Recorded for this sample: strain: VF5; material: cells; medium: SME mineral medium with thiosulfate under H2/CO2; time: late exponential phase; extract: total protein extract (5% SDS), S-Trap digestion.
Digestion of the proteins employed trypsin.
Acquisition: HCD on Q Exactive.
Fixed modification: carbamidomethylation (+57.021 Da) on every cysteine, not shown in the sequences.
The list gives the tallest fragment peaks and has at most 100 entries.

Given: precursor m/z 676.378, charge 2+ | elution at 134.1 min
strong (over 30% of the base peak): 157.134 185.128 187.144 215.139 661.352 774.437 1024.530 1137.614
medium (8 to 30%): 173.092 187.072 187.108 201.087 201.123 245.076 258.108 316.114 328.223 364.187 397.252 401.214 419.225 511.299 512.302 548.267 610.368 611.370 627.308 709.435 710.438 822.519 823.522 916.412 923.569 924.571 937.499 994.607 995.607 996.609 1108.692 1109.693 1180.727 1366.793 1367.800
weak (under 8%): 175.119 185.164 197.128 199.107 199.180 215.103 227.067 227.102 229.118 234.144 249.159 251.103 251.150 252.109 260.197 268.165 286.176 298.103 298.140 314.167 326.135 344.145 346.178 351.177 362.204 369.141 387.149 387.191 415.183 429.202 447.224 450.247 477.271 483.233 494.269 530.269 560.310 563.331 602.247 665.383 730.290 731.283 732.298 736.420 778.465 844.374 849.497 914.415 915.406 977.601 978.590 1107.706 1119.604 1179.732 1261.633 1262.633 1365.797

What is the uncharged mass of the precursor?
First m/z − 1.00728, then × 2: 1350.741 Da.

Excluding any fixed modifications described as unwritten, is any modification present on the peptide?
None.

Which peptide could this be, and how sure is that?
TLLSYLIEGGASK - firm

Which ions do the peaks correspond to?
187.144  a2
197.128  b2-H2O
215.139  b2
234.144  y2
328.223  b3
346.178  int. LSY-H2O
362.204  y4
364.187  int. LSY
401.214  y5-H2O
419.225  y5
477.271  int. LLSY
548.267  y6
560.310  b5-H2O
661.352  y7
774.437  y8
937.499  y9
1024.530  y10
1119.604  y11-H2O
1137.614  y11

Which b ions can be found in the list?
b2 and b3.

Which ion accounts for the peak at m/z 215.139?
m/z 215.139 is b2: the first 2 residues (TL), charge 1+.